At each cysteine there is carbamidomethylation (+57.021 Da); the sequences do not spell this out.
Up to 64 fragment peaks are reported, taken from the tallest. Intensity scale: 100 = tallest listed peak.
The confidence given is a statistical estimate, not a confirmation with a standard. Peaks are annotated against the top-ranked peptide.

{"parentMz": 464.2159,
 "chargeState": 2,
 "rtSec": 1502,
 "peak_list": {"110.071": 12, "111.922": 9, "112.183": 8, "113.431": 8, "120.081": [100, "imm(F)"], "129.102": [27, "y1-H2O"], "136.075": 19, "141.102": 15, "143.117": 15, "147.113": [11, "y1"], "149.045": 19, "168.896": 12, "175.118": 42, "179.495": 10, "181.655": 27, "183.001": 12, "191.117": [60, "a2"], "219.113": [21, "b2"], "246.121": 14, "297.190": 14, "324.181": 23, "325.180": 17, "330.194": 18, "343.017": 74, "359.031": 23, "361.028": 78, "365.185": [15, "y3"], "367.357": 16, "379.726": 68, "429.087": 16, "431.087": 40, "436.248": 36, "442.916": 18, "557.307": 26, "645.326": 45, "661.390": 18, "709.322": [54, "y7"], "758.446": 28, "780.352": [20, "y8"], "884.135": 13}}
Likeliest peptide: FASDAAM[+15.9949]AK
Chance of being right: 0.99
Modifications: oxidation on M7
Elemental formula: C39H62N10O14S
Monoisotopic mass: 926.4168 Da
Mass error: +0.5 ppm
Bond coverage: 4 of 8
Protein: Probable oxidoreductase (Rv1774, O33177)
Observed mass: 926.417 Da
Order not fixed by the main ion series: S3-A6, M7-A8

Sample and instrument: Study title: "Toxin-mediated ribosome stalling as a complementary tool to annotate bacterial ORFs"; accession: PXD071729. The sample was obtained from Mycobacterium tuberculosis H37Rv. Proteolysis was carried out with trypsin. Spectrometer: Orbitrap Eclipse.